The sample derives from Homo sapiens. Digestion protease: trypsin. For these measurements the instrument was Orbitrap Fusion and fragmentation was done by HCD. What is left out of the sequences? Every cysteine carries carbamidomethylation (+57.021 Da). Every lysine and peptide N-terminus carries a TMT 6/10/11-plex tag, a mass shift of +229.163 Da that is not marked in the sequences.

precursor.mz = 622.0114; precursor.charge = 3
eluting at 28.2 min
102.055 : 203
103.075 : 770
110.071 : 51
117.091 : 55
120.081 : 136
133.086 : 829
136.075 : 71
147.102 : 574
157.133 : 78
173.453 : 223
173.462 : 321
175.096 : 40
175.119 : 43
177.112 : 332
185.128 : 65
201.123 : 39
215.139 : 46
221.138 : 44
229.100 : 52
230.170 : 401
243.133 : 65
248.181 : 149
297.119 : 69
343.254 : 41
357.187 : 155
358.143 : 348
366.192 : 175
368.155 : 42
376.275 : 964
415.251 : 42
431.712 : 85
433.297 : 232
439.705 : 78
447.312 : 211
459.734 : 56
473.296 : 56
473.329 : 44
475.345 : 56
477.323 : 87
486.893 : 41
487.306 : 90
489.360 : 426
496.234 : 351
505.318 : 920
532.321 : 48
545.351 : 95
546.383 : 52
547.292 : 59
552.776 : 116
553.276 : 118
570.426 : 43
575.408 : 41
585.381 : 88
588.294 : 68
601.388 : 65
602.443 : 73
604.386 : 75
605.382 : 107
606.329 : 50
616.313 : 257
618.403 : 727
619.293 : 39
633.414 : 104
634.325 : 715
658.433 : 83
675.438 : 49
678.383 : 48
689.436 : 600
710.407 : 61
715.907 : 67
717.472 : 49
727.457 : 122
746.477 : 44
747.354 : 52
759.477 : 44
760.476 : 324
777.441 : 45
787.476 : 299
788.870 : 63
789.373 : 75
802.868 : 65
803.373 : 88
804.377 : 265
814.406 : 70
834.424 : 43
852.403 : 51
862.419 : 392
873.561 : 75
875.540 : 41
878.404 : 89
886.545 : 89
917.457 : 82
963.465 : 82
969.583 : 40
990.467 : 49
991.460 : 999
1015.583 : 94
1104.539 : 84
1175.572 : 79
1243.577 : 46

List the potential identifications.
DTTSPMELAALEK
Confidence: very high

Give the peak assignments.
102.055 -> imm E | 230.170 -> tag ion | 358.143 -> internal PME | 376.275 -> y_1 | 487.306 -> y_2-H2O | 505.318 -> y_2 | 547.292 -> b_3 | 606.329 -> a_4 | 616.313 -> b_4-H2O | 618.403 -> y_3 | 634.325 -> b_4 | 689.436 -> y_4 | 760.476 -> y_5 | 834.424 -> a_6 | 862.419 -> b_6 | 873.561 -> y_6 | 963.465 -> a_7 | 991.460 -> b_7 | 1104.539 -> b_8 | 1175.572 -> b_9
Likely interfering peptide: MEEQGLADASLLK/3 at m/z 621.68, with 489.360 -> y_2 | 602.443 -> y_3 | 619.293 -> b_3 | 747.354 -> b_4 | 804.377 -> b_5 | 875.540 -> y_6 | 917.457 -> b_6